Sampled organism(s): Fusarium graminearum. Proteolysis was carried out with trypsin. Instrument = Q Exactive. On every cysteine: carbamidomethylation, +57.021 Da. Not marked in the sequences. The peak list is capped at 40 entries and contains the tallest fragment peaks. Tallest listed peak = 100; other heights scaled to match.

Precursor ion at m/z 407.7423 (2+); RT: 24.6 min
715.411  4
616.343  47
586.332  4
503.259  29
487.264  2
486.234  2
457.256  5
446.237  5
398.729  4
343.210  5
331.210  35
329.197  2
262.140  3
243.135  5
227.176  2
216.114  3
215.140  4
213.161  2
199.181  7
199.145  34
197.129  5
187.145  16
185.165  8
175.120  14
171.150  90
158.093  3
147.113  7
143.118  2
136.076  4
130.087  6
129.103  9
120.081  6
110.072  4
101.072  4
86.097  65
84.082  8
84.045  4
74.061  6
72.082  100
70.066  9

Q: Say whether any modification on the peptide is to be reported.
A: Nope.

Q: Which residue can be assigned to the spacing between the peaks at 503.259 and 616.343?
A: The interval measures 113.084 and matches leucine or isoleucine (L/I), residue mass 113.084.

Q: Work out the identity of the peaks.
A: imm. V 72.082, imm. L/I 86.097, y1-NH3 158.093, a2 171.150, y1 175.120, int VI-CO 185.165, b2 199.145, int VI 213.161, y4-NH3 486.234, y4 503.259, y5 616.343, y6 715.411

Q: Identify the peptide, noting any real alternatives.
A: VVIVNDR
Assignment confidence: 98%

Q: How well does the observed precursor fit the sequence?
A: The calculated m/z comes out at 407.7427, for an error of -1.0 ppm.